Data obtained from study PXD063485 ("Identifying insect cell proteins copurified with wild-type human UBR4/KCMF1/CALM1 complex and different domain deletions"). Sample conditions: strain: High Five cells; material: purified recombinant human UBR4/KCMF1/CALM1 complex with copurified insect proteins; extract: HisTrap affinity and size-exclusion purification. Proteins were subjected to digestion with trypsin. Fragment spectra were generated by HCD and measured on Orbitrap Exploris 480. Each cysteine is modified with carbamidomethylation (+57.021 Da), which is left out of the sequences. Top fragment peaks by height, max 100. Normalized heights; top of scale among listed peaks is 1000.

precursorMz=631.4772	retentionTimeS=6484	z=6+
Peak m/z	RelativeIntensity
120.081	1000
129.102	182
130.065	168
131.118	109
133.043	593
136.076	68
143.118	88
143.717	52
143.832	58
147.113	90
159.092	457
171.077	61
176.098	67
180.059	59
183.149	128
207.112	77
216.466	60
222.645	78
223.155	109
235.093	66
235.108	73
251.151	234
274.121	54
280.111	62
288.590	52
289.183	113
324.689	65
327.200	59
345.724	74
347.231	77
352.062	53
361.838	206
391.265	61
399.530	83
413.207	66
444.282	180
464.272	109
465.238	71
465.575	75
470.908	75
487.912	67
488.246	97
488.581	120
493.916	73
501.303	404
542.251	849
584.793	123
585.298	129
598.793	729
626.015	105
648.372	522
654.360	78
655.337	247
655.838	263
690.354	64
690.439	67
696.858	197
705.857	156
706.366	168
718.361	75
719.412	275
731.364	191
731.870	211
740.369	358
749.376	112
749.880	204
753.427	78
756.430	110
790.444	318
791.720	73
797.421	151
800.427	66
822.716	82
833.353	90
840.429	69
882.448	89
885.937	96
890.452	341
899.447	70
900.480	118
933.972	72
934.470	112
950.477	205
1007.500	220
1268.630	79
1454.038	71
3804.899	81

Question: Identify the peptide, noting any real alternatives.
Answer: HLHTLDHNDIITSLCFSPNRYWLCAAFGPSIK
Estimated confidence: high

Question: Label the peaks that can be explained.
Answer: y1 at 147.113, y3 at 347.231, y4 at 444.282, y4++ at 222.645, y5 at 501.303, y6 at 648.372, y6++ at 324.689, y7 at 719.412, y8 at 790.444, y9 at 950.477, y15++ at 890.452, y16++ at 933.972, y17++ at 1007.500, b2 at 251.151, b9++ at 542.251, b9+++ at 361.838, b10++ at 598.793, b10+++ at 399.530, b11++ at 655.337, b12++ at 705.857, b12+++ at 470.908, b13++ at 749.376, b15++ at 885.937, y1-H2O at 129.102, b12-H2O++ at 696.858, b13-H2O++ at 740.369, a2 at 223.155, internal-FS-CO at 207.112, internal-FS at 235.108, internal-LC at 274.121, imm F at 120.081, imm C(cam) at 133.043, imm Y at 136.076, imm W at 159.092, b11++ 13C at 655.838, b13++ 13C at 749.880, y16++ 13C at 934.470

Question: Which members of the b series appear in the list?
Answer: b2, b9, b10, b11, b12, b13 and b15.

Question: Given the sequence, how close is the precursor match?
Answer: Against the calculated m/z of 631.4814, the error is -6.7 ppm.